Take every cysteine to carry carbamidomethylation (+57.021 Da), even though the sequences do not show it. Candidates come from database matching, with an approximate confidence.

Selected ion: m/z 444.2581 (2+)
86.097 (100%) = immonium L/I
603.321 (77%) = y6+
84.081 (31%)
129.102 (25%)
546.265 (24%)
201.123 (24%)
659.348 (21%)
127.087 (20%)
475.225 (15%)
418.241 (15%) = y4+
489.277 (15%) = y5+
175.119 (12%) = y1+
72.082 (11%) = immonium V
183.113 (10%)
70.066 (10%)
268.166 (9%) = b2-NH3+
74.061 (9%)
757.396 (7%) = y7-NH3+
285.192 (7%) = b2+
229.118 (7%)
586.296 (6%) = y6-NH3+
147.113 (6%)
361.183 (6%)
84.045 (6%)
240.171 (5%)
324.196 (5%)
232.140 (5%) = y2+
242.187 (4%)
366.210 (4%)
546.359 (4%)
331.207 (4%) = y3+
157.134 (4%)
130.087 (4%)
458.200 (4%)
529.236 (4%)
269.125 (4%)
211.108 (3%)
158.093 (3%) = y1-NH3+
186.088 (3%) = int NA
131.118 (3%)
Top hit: LK[Carbamyl]NASVGR
Match confidence: more likely than not
Could also be: [Carbamyl]-LKNASVGR (less likely)
The site of the modification is ambiguous.
Observed mass: 886.502 Da

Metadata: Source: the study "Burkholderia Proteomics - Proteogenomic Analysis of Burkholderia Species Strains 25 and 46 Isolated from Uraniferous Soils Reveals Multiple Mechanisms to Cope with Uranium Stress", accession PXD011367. Sample species: Burkholderia sp. H5.7(2011). Two Burkholderia strains isolated from uranium-contaminated soil were grown in microcosms with or without uranyl nitrate to study how they cope with uranium stress. Cell proteomes from treated and untreated cultures at day 1, the time of maximum uranium depletion, were compared by label-free shotgun proteomics alongside genome sequencing. The sample: strain: SRS-46; genome: SAMN08567954; material: cells; treatment: untreated (no uranium); dose: 0 µM uranium; time: 1 day; medium: 4 M medium with 0.04% yeast extract. Enzyme used for proteolysis: trypsin. The instrument in this experiment was Q Exactive.